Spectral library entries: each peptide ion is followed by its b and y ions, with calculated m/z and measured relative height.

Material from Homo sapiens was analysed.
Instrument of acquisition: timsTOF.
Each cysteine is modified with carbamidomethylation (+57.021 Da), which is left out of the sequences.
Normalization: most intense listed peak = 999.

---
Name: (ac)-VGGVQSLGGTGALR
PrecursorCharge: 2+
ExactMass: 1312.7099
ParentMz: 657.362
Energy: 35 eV
data:
  288.203: 333  # y2
  416.262: 92  # y4
  574.331: 727  # y6
  631.352: 999  # y7
  683.372: 215  # b7
  744.436: 250  # y8
  831.468: 412  # y9
  959.527: 438  # y10
  1115.617: 219  # y12
  1139.605: 486  # b13

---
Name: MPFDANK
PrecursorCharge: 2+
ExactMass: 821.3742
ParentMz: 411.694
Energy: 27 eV
data:
  261.156: 175  # y2
  332.193: 405  # y3
  447.220: 475  # y4
  562.233: 395  # b5
  594.288: 999  # y5
  691.341: 500  # y6

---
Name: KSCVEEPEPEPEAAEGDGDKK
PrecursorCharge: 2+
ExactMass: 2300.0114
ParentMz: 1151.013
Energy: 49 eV
data:
  447.256: 962  # y4
  604.276: 999  # b5
  619.305: 814  # y6
  733.319: 925  # b6
  890.421: 111  # y9
  1245.559: 148  # y12